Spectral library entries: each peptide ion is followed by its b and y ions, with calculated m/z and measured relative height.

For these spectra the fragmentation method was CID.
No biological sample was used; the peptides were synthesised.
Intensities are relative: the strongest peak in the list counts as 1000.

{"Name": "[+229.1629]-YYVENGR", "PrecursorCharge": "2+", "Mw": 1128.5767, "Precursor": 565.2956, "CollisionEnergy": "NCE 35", "moz": [175.119, 232.140, 287.651, 346.183, 393.234, 475.226, 574.294, 655.365, 737.358, 784.408, 898.451, 955.472], "relInt": [60, 30, 20, 660, 300, 100, 130, 470, 480, 1000, 170, 170], "label": ["y_1", "y_2", "y_5^2", "y_3", "b_1", "y_4", "y_5", "b_3", "y_6", "b_4", "b_5", "b_6"]}

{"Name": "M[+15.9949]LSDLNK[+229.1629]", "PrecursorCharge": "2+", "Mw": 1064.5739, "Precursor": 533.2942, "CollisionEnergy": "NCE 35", "moz": [261.127, 348.159, 359.718, 376.276, 403.234, 459.777, 463.186, 490.319, 576.270, 603.403, 690.313, 718.430, 805.462, 918.546], "relInt": [290, 100, 20, 540, 40, 40, 210, 1000, 350, 290, 130, 340, 660, 20], "label": ["b_2", "b_3", "y_4^2", "y_1", "y_5^2", "y_6^2", "b_4", "y_2", "b_5", "y_3", "b_6", "y_4", "y_5", "y_6"]}

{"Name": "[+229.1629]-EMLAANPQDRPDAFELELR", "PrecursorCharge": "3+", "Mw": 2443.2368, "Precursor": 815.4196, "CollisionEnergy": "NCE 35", "moz": [288.203, 359.213, 417.246, 490.253, 530.330, 545.282, 603.337, 659.372, 674.374, 678.351, 680.846, 726.877, 744.876, 745.412, 784.390, 793.402, 806.441, 859.455, 877.478, 885.942, 893.443, 921.461, 956.507, 957.964, 978.003, 992.505, 1014.507, 1043.523, 1079.028, 1084.566, 1089.557, 1135.570, 1199.593, 1245.659], "relInt": [408, 141, 14, 155, 282, 28, 211, 85, 268, 225, 28, 28, 42, 253, 845, 239, 127, 451, 831, 70, 99, 127, 28, 394, 99, 56, 310, 211, 1000, 28, 324, 310, 394, 56], "label": ["y_2", "b_1", "y_3", "b_2", "y_4", "y_9^2", "b_3", "y_5", "b_4", "b_10^2", "y_11^2", "b_11^2", "y_12^2", "b_5", "b_12^2", "y_13^2", "y_6", "b_6", "y_7", "y_15^2", "b_14^2", "y_16^2", "b_7", "b_15^2", "y_17^2", "y_8", "b_16^2", "y_18^2", "b_17^2", "b_8", "y_9", "b_18^2", "b_9", "y_10"]}

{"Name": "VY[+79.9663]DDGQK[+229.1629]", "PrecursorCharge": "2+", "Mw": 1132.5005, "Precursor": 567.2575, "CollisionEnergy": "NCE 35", "moz": [343.105, 376.276, 396.208, 458.132, 504.334, 517.723, 561.356, 573.159, 630.181, 676.383, 758.239, 791.410, 1034.439], "relInt": [610, 1000, 20, 340, 280, 120, 400, 70, 130, 320, 330, 800, 40], "label": ["b_2", "y_1", "y_5^2", "b_3", "y_2", "y_6^2", "y_3", "b_4", "b_5", "y_4", "b_6", "y_5", "y_6"]}

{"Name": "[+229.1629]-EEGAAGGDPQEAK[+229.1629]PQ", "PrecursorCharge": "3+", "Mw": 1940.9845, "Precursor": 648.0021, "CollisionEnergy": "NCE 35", "moz": [244.129, 513.793, 601.387, 616.314, 672.424, 849.939, 916.421], "relInt": [110, 70, 30, 10, 20, 1000, 60], "label": ["y_2", "y_7^2", "y_3", "b_4", "y_4", "b_13^2", "b_8"]}

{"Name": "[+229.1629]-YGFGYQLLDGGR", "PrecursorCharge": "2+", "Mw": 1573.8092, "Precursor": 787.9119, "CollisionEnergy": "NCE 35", "moz": [289.162, 393.234, 404.189, 450.255, 489.754, 517.273, 597.323, 630.357, 654.345, 758.416, 817.408, 921.479, 945.467, 978.500, 1058.551, 1125.569, 1171.635, 1182.590, 1286.662, 1343.683, 1400.705], "relInt": [640, 120, 40, 100, 10, 40, 120, 70, 220, 70, 110, 60, 270, 200, 210, 70, 170, 300, 1000, 20, 50], "label": ["y_3", "b_1", "y_4", "b_2", "y_9^2", "y_5", "b_3", "y_6", "b_4", "y_7", "b_5", "y_8", "b_6", "y_9", "b_7", "y_10", "b_8", "y_11", "b_9", "b_10", "b_11"]}

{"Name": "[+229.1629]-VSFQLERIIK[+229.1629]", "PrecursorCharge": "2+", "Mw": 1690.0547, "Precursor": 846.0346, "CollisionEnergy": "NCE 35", "moz": [329.239, 376.276, 416.271, 444.297, 489.360, 545.316, 563.339, 564.869, 601.858, 602.444, 638.403, 658.400, 681.919, 691.398, 758.545, 804.482, 887.588, 933.524, 1000.672, 1089.625, 1128.730, 1202.709, 1275.799, 1315.794, 1362.831], "relInt": [210, 490, 150, 20, 200, 310, 160, 20, 160, 340, 70, 220, 60, 290, 1000, 220, 160, 640, 170, 200, 140, 120, 130, 410, 550], "label": ["b_1", "y_1", "b_2", "y_5^2", "y_2", "b_7^2", "b_3", "y_7^2", "b_8^2", "y_3", "y_8^2", "b_9^2", "y_9^2", "b_4", "y_4", "b_5", "y_5", "b_6", "y_6", "b_7", "y_7", "b_8", "y_8", "b_9", "y_9"]}

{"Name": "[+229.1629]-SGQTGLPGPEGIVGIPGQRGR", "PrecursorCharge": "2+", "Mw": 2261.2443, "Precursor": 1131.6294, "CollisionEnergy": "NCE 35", "moz": [374.224, 502.282, 516.300, 555.331, 603.330, 660.351, 668.378, 670.374, 745.415, 773.435, 783.458, 801.957, 830.468, 840.480, 870.488, 880.992, 927.510, 939.548, 945.021, 973.532, 1016.063, 1024.562, 1044.574, 1052.632, 1109.654, 1153.605, 1210.627, 1323.711, 1335.749, 1392.771, 1422.779, 1479.800, 1489.823, 1592.885, 1602.907, 1659.929, 1760.977, 1875.017], "relInt": [20, 90, 10, 20, 90, 310, 20, 130, 510, 760, 50, 50, 50, 50, 30, 70, 110, 30, 20, 100, 40, 60, 170, 170, 1000, 400, 50, 100, 70, 20, 170, 150, 280, 390, 30, 80, 20, 10], "label": ["b_2", "b_3", "y_4", "y_11^2", "b_4", "b_5", "y_13^2", "y_6", "y_15^2", "b_6", "y_7", "y_16^2", "y_17^2", "y_8", "b_7", "y_18^2", "b_8", "y_9", "y_19^2", "y_20^2", "b_19^2", "b_9", "b_20^2", "y_10", "y_11", "b_10", "b_11", "b_12", "y_13", "y_14", "b_13", "b_14", "y_15", "b_15", "y_16", "y_17", "y_18", "b_18"]}

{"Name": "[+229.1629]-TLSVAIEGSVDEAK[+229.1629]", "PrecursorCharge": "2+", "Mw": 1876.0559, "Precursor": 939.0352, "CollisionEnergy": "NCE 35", "moz": [331.218, 376.276, 444.302, 447.313, 531.334, 532.277, 576.355, 630.402, 673.872, 691.382, 701.440, 773.930, 790.451, 814.524, 877.483, 943.566, 1000.588, 1063.547, 1087.620, 1176.631, 1186.688, 1247.668, 1301.715, 1346.736, 1430.758, 1433.769, 1501.795, 1546.853], "relInt": [190, 290, 260, 410, 750, 130, 1000, 650, 80, 280, 880, 20, 140, 530, 150, 330, 100, 660, 130, 510, 90, 950, 730, 220, 220, 280, 120, 160], "label": ["b_1", "y_1", "b_2", "y_2", "b_3", "y_8^2", "y_3", "b_4", "y_11^2", "y_4", "b_5", "y_13^2", "y_5", "b_6", "y_6", "b_7", "b_8", "y_8", "b_9", "y_9", "b_10", "y_10", "b_11", "y_11", "b_12", "y_12", "b_13", "y_13"]}

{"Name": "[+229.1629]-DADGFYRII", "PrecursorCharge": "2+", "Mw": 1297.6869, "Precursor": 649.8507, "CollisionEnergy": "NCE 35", "moz": [345.197, 401.287, 416.234, 527.761, 531.261, 564.350, 584.303, 588.283, 711.419, 735.351, 768.440, 883.467, 898.414, 954.504], "relInt": [150, 10, 40, 710, 990, 30, 180, 50, 20, 220, 1000, 50, 80, 160], "label": ["b_1", "y_3", "b_2", "b_7^2", "b_3", "y_4", "b_8^2", "b_4", "y_5", "b_5", "y_6", "y_7", "b_6", "y_8"]}

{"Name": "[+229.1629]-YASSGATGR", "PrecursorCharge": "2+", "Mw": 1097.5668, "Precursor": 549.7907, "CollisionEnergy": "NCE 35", "moz": [175.119, 202.616, 231.127, 232.140, 318.159, 333.188, 393.234, 404.225, 461.247, 464.271, 551.303, 635.311, 638.335, 695.356, 706.348, 766.393, 867.441, 924.462], "relInt": [393, 24, 36, 107, 24, 179, 155, 190, 405, 798, 12, 381, 464, 440, 107, 1000, 428, 488], "label": ["y_1", "y_4^2", "y_5^2", "y_2", "y_7^2", "y_3", "b_1", "y_4", "y_5", "b_2", "b_3", "y_7", "b_4", "b_5", "y_8", "b_6", "b_7", "b_8"]}

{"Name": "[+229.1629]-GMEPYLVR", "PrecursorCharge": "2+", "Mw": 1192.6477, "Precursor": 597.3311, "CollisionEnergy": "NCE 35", "moz": [175.119, 274.187, 287.192, 387.271, 418.232, 547.275, 550.335, 644.328, 647.388, 776.430, 807.391, 907.471, 920.475, 1019.543], "relInt": [80, 20, 60, 30, 140, 950, 20, 80, 1000, 70, 490, 60, 550, 350], "label": ["y_1", "y_2", "b_1", "y_3", "b_2", "b_3", "y_4", "b_4", "y_5", "y_6", "b_5", "y_7", "b_6", "b_7"]}

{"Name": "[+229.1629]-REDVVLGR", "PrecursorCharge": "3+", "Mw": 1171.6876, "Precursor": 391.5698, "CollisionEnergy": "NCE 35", "moz": [173.116, 175.119, 193.639, 232.140, 258.161, 272.184, 315.674, 345.224, 365.208, 414.742, 444.293, 471.285, 499.795, 543.361, 658.388], "relInt": [10, 40, 20, 30, 40, 30, 1000, 110, 40, 50, 110, 70, 90, 330, 10], "label": ["y_3^2", "y_1", "b_1^2", "y_2", "b_2^2", "y_5^2", "b_3^2", "y_3", "b_4^2", "b_5^2", "y_4", "b_6^2", "b_7^2", "y_5", "y_6"]}

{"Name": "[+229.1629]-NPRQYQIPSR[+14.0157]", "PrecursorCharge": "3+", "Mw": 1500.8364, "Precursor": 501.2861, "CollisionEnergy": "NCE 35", "moz": [187.113, 189.135, 243.655, 276.167, 299.187, 307.685, 344.213, 363.216, 373.219, 389.216, 441.266, 444.748, 453.246, 486.303, 508.777, 531.296, 565.319, 579.823, 597.367, 613.846, 614.362, 657.362, 725.426, 777.425, 888.489, 905.484, 1016.547, 1129.632, 1158.638], "relInt": [60, 330, 30, 50, 480, 40, 540, 130, 810, 30, 80, 190, 140, 1000, 440, 30, 510, 870, 210, 100, 340, 430, 20, 230, 90, 160, 50, 50, 10], "label": ["y_3^2", "y_1", "y_4^2", "y_2", "b_3^2", "y_5^2", "b_1", "b_4^2", "y_3", "y_6^2", "b_2", "b_5^2", "y_7^2", "y_4", "b_6^2", "y_8^2", "b_7^2", "y_9^2", "b_3", "b_8^2", "y_5", "b_9^2", "b_4", "y_6", "b_5", "y_7", "b_6", "b_7", "y_9"]}